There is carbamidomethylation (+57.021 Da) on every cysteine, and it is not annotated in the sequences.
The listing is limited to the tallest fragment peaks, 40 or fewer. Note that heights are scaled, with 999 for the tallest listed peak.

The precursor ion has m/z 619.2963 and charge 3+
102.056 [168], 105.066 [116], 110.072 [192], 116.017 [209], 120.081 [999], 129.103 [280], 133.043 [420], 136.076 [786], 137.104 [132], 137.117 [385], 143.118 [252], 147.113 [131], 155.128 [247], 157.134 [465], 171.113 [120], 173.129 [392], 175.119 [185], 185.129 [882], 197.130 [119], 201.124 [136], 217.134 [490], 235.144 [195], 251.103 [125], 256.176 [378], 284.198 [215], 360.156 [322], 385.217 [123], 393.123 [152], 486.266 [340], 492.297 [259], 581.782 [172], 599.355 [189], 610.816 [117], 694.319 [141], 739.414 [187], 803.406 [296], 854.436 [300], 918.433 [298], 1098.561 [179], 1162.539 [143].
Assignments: {"155.128": "y1", "256.176": "y2", "385.217": "y3", "486.266": "y4", "599.355": "y5", "803.406": "y7", "918.433": "y8", "581.782": "y10^2", "185.129": "b2", "284.198": "b3", "694.319": "b6", "137.117": "y1-H2O", "739.414": "y7-CH4SO", "854.436": "y8-CH4SO", "1098.561": "y10-CH4SO", "157.134": "a2", "143.118": "internal-AV-CO", "171.113": "internal-AV", "251.103": "internal-YS", "360.156": "internal-PFD", "102.056": "E immonium", "120.081": "F immonium", "133.043": "C(cam) immonium", "136.076": "Y immonium"}
Rank 1: IAVYSCPFDGM[Oxidation]ITETK[Label:13C(6)15N(2)]
Assignment confidence: confident
Close rivals: none in contention
Modifications: oxidation on M11 and a heavy SILAC label on K16
Intensity explained: 71%
Bond coverage: 10 of 15
Protein match: T-complex protein 1 subunit theta (CCT8, P50990)
Residues: 239-254
Observed mass: 1854.867 Da
Residues whose order the peaks leave open: I1-A2, Y4-C6, P7-F8, G10-M11

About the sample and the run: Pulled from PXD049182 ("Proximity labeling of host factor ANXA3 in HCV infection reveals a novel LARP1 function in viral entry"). The peptides come from proteins digested with trypsin. For these measurements the instrument was Q Exactive and fragmentation was done by HCD.